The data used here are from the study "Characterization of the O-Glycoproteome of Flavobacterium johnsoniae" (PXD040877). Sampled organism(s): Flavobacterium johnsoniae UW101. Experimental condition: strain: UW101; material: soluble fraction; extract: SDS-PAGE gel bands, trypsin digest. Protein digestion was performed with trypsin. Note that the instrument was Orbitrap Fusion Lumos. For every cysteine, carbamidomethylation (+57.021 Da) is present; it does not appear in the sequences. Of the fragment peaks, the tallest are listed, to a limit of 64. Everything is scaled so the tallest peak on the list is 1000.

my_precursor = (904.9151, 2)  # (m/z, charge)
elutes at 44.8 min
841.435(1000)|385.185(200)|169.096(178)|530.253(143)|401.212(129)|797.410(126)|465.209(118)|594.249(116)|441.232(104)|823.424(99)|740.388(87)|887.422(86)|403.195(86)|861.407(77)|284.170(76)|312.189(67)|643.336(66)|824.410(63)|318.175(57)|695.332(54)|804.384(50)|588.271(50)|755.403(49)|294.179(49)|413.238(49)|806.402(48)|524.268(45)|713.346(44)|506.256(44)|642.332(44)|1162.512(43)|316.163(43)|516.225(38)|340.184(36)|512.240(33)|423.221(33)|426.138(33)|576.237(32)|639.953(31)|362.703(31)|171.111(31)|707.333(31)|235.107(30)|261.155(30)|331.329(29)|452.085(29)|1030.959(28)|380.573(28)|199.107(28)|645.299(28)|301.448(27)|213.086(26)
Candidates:
1. (+26)-AAFSMLEDFEMNLHK (low)
Neutral mass: 1807.816 Da
Assignments:
- y2, 284.17
- y5, 642.33
- y9, 1162.51
- b2, 169.10
- b3, 316.16
- b4, 403.20
- b4-H2O, 385.19
- b5-H2O, 516.23